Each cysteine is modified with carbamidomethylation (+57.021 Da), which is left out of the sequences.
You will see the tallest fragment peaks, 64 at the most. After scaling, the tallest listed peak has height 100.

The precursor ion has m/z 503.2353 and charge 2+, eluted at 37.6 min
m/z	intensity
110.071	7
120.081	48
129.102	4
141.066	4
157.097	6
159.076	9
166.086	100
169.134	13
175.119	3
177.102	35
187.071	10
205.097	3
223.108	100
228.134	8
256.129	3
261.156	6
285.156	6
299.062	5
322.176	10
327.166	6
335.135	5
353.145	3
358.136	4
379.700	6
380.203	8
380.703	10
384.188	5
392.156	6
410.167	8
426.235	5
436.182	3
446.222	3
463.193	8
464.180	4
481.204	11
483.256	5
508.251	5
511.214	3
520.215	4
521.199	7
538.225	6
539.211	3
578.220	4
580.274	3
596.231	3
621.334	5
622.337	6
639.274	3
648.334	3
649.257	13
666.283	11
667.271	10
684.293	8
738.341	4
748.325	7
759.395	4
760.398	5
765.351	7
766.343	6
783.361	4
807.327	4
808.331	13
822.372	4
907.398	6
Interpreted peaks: 166.086 [y1]; 223.108 [y2]; 322.176 [y3]; 648.334 [y7]; 187.071 [b2]; 358.136 [b4]; 684.293 [b8]; 783.361 [b9]; 205.097 [y2-18]; 538.225 [b6-18]; 539.211 [b6-17]; 596.231 [b7-17]; 666.283 [b8-18]; 667.271 [b8-17]; 765.351 [b9-18]; 766.343 [b9-17]; 822.372 [b10-18]; 159.076 [a2]; 129.102 [int. VG-28]; 157.097 [int. VG]; 228.134 [int. GAV]; 256.129 [int. GPT]; 285.156 [int. GAVG]; 327.166 [int. PTGA]; 426.235 [int. PTGAV]; 483.256 [int. PTGAVG]; 120.081 [imm(F)]
Best candidate: GENGPTGAVGF (almost certain)
Chemical formula: C43H64N12O16
Monoisotopic mass: 1004.4563 Da
Backbone bonds with an ion: 5 of 10
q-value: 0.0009
Species: Homo sapiens
Order not fixed by the main ion series: G1-E2, N3-G4, P5-A8

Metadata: Taxonomy: Homo sapiens. Digestion protease: trypsin. Peptides were fragmented with HCD and the spectra were recorded on Orbitrap Fusion Lumos.